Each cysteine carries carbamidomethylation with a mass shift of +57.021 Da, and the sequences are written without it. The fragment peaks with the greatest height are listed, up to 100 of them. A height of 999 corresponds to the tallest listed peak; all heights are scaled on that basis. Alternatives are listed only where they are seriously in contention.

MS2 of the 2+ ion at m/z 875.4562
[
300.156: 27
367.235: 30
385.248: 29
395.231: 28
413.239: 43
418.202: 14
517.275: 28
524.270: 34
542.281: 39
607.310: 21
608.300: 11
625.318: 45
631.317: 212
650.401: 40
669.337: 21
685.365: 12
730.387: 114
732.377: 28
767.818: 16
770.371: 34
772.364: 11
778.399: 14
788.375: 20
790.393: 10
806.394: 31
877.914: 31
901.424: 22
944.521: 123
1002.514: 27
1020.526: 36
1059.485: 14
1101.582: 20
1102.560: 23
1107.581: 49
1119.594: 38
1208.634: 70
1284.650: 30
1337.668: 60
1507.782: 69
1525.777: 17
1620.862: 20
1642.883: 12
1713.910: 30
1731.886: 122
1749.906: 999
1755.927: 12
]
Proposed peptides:
#1 ELGIETYK[+86.0368]VNVNER, 0.90
Modifications: hydroxyisobutyrylation on K8
Formula: C76H124N20O27
Monoisotopic mass: 1748.8945 Da
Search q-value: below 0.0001
Source protein: Amine oxidase [flavin-containing] A (Maoa, Q64133)
Location: 83-96
Species: Mus musculus
Fragment matches:
300.156 b3
385.248 a4
395.231 b4-H2O
413.239 b4
418.202 y3
517.275 y4
524.270 b5-H2O
542.281 b5
625.318 b6-H2O
631.317 y5
669.337 y10 2+
730.387 y6
778.399 a7
788.375 b7-H2O
806.394 b7
944.521 y7
1002.514 b8-H2O
1020.526 b8
1101.582 b9-H2O
1102.560 b9-NH3
1107.581 y8
1119.594 b9
1208.634 y9
1337.668 y10
1507.782 y12
1620.862 y13
1749.906 precursor

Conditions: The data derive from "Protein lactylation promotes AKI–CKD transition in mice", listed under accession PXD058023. This sample is of Mus musculus origin. Recorded for this sample: material: kidney. The peptides result from digestion with trypsin. Recorded on timsTOF Pro. Charge deconvolution was applied to those fragments whose charge was readable.